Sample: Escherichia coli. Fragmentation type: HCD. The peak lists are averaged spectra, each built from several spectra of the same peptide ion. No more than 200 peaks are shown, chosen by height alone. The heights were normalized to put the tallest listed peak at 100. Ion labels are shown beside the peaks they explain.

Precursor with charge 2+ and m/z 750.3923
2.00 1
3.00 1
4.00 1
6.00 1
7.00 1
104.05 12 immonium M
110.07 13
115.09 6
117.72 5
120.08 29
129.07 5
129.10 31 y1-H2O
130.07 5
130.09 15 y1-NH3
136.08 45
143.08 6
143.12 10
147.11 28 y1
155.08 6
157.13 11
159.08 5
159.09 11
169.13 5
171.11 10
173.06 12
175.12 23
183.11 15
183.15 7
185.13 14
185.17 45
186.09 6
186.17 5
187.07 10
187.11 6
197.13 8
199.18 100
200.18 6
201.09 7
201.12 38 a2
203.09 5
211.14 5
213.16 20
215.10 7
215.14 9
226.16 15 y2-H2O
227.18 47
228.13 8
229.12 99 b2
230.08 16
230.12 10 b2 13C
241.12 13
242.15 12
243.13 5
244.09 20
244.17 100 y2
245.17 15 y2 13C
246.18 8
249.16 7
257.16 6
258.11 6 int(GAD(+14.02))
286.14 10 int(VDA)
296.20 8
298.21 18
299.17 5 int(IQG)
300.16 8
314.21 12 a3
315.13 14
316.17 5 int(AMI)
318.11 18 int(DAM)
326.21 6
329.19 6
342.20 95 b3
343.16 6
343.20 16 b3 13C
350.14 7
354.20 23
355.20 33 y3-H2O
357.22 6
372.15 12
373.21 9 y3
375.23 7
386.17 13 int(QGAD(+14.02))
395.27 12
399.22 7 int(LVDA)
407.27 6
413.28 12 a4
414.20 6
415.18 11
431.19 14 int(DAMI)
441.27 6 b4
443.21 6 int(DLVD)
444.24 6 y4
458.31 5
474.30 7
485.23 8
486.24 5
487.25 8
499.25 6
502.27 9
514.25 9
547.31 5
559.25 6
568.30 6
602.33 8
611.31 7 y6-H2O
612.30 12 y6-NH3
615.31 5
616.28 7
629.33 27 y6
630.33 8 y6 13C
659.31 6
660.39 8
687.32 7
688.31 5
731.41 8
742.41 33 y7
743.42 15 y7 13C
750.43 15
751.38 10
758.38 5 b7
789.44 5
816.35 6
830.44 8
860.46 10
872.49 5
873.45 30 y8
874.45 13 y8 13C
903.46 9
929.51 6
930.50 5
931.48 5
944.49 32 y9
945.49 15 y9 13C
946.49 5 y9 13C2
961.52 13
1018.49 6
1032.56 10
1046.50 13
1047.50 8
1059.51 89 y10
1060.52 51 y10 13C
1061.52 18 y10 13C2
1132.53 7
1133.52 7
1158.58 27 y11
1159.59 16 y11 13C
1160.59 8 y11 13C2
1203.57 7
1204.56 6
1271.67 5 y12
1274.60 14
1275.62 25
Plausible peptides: {"LDLVDAMIQGAD(+14.02)PK": "firm, 99%"}
Modifications: methylation on D12
Protein match: Dihydroxy-acid dehydratase (ilvD, P05791)
Location: 162-175
Organism: Escherichia coli